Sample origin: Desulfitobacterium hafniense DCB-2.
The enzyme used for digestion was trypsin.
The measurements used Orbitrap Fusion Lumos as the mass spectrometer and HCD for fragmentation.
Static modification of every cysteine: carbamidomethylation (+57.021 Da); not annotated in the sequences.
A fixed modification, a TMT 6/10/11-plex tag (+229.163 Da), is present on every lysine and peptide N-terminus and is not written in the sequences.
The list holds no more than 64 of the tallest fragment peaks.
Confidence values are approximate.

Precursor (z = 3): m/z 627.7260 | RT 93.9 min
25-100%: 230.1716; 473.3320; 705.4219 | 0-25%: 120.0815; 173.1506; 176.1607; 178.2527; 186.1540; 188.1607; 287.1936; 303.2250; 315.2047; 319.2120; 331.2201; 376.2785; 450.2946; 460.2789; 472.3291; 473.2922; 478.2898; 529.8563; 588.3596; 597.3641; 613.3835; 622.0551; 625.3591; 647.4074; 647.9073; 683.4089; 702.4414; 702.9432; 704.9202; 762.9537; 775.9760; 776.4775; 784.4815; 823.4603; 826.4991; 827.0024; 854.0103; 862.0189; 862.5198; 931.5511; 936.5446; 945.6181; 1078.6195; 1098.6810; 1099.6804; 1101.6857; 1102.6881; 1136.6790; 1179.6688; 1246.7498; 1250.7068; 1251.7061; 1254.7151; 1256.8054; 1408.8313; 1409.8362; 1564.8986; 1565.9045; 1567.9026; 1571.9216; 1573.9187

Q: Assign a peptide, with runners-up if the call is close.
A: TFFPTLKDPK
Certainty: high
Alternatives: none in contention

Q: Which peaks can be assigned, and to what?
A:
120.0815 immonium F
230.1716 whole tag
303.2250 a1
331.2201 b1
376.2785 y1
450.2946 a2
460.2789 b2-H2O
473.2922 internal KD
473.3320 y2
478.2898 b2
529.8563 y5 2+
588.3596 y3
597.3641 a3
622.0551 precursor-NH3 3+
625.3591 b3
647.4074 b7 2+
702.4414 y8 2+
702.9432 y8 2+ M+1
704.9202 b8 2+
775.9760 y9 2+
776.4775 y9 2+ M+1
784.4815 internal PTLKD
823.4603 b5
936.5446 b6
945.6181 y4
1256.8054 y7
1408.8313 b8
1409.8362 b8 M+1

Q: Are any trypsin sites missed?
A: The sequence shows 1: after K7.

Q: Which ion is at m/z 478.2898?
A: At m/z 478.2898 the ion is b2, which denotes the first 2 residues (TF), charge 1+.